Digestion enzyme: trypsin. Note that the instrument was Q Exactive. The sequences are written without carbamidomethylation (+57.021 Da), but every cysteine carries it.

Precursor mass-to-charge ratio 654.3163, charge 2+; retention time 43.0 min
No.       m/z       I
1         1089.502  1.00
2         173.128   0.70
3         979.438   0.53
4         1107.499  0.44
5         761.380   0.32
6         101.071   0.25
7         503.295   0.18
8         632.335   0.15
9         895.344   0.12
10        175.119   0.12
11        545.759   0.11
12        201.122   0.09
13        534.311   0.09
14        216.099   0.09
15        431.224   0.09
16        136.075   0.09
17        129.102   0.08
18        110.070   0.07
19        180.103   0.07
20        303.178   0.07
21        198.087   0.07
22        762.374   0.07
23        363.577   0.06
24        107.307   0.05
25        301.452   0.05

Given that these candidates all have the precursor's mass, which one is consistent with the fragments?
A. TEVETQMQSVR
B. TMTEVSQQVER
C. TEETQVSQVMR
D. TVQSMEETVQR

Choice D, TVQSMEETVQR. Ion types: b and y; matched: 1 for A, 1 for B, 1 for C and 8 for D.

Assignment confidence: 99%
Labelled peaks:
101.071	immonium Q
173.128	a2
175.119	y1
198.087	int(QS-H2O)
201.122	b2
216.099	int(QS)
303.178	y2
503.295	y4
632.335	y5
761.380	y6
979.438	y8
1089.502	y9-H2O
1107.499	y9